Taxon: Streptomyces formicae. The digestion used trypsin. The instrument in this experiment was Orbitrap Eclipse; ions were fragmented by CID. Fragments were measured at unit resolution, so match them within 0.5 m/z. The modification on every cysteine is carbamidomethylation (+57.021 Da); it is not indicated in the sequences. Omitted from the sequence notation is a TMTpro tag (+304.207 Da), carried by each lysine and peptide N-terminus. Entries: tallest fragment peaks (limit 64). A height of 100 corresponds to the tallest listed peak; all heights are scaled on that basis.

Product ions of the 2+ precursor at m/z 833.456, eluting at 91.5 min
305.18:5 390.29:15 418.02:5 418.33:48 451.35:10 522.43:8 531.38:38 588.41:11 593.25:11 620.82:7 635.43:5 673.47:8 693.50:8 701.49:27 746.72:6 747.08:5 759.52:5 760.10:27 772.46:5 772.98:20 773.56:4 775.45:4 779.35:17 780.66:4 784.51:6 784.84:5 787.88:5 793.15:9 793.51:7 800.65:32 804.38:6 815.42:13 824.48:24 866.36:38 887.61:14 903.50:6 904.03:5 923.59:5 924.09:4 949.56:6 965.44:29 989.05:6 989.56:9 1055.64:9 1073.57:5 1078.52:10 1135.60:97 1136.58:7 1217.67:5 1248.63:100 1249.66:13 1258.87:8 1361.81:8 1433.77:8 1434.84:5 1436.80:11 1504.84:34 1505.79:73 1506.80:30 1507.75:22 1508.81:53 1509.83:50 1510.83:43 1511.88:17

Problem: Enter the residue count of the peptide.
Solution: The peptide has 13 residues.

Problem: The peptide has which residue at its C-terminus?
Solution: The residue is arginine (R).

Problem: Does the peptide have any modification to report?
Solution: Modifications to report: none.

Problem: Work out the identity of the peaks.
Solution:
* 390.29 = a1+
* 418.33 = b1+
* 531.38 = b2+
* 588.41 = b3+
* 593.25 = y6+
* 673.47 = a4+
* 701.49 = b4+
* 779.35 = y7+
* 800.65 = b5+
* 824.48 = precursor-H2O++
* 866.36 = y8+
* 887.61 = b6+
* 965.44 = y9+
* 1055.64 = b7-H2O+
* 1073.57 = b7+
* 1078.52 = y10+
* 1135.60 = y11+
* 1136.58 = y11+ M+1
* 1217.67 = b9+
* 1248.63 = y12+
* 1249.66 = y12+ M+1

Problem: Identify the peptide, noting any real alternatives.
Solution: LIGLVSWGSGCGR
Estimated confidence: very strong, 99%
Next best: none close

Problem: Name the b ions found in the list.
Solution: b1, b2, b3, b4, b5, b6, b7 and b9.

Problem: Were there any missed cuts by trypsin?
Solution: Missed sites: 0.

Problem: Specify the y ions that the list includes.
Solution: y6, y7, y8, y9, y10, y11 and y12.